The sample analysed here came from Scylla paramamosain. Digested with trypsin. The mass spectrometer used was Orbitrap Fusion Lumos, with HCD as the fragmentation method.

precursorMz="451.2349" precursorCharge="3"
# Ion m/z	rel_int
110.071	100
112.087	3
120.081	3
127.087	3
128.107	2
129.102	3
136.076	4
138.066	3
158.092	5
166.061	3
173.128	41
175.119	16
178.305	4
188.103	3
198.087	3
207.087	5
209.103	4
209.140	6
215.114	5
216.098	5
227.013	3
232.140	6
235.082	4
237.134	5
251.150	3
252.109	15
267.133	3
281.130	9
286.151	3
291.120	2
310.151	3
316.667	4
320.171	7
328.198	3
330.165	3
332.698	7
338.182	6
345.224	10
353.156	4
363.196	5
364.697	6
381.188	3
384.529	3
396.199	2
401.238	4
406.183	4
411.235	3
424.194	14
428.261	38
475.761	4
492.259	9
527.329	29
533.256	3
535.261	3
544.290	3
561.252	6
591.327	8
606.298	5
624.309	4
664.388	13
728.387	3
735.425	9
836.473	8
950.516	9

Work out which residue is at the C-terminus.
Arginine, symbol R.

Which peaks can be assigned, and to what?
y_1 175.119 | y_2 232.140 | y_3 345.224 | y_4 492.259 | y_5 591.327 | y_6 728.387 | y_6 2+ 364.697 | y_10 3+ 384.529 | b_3 338.182 | b_6 624.309 | b_7 2+ 381.188 | y_1-NH3 158.092 | y_2-NH3 215.114 | y_3-NH3 328.198 | y_4-CH4SO 428.261 | y_5-CH4SO 527.329 | y_6-CH4SO 664.388 | y_6-CH4SO 2+ 332.698 | y_7-CH4SO 735.425 | y_8-CH4SO 836.473 | y_9-CH4SO 950.516 | b_3-H2O 320.171 | b_5-H2O 535.261 | b_6-H2O 606.298 | a_2 173.128 | internal-NT-CO 188.103 | internal-NT-H2O 198.087 | internal-AH 209.103 | internal-HV-CO 209.140 | internal-NT 216.098 | internal-HV 237.134 | internal-LH 251.150 | internal-HN 252.109 | internal-TAH 310.151 | internal-HNT 353.156 | internal-HNTA 424.194 | H immonium 110.071 | R-NH3 immonium 112.087

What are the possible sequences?
1) SLHNTAHVM(+15.99)LGR | 99%